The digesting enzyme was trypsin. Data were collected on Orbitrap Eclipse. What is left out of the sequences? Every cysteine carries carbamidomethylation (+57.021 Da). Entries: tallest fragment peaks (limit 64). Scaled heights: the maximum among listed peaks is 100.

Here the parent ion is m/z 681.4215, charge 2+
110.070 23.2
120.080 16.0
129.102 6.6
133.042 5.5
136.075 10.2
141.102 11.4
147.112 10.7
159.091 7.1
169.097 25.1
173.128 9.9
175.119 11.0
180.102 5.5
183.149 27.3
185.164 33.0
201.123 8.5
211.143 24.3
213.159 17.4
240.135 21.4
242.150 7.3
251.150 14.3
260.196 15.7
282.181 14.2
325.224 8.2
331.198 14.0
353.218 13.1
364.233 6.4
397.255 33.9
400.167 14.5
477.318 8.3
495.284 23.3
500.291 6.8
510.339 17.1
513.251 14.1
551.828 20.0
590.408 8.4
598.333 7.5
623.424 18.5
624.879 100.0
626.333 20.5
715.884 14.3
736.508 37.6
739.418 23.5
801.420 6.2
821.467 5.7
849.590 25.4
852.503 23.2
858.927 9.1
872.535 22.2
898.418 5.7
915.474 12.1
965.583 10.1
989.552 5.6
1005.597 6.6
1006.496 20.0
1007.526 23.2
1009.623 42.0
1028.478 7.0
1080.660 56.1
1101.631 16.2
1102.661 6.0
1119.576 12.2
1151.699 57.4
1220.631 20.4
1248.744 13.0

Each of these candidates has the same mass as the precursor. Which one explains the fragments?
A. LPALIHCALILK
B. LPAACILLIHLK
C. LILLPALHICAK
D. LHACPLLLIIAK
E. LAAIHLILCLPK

B, sequence LPAACILLIHLK.

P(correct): 99%
Matched peaks: H immonium at 110.070, y1-H2O+ at 129.102, C(cam) immonium at 133.042, PA-CO internal at 141.102, y1+ at 147.112, PA internal at 169.097, a2+ at 183.149, b2+ at 211.143, PAA internal at 240.135, IH internal at 251.150, y2+ at 260.196, b3+ at 282.181, a4+ at 325.224, b4+ at 353.218, LIH internal at 364.233, y3+ at 397.255, PAAC internal at 400.167, LLIH internal at 477.318, CILL internal at 500.291, y4+ at 510.339, b5+ at 513.251, b10++ at 551.828, y5+ at 623.424, y11++ at 624.879, b6+ at 626.333, y6+ at 736.508, b7+ at 739.418, y7+ at 849.590, b8+ at 852.503, b9+ at 965.583, y8+ at 1009.623, y9+ at 1080.660, y10+ at 1151.699, y11+ at 1248.744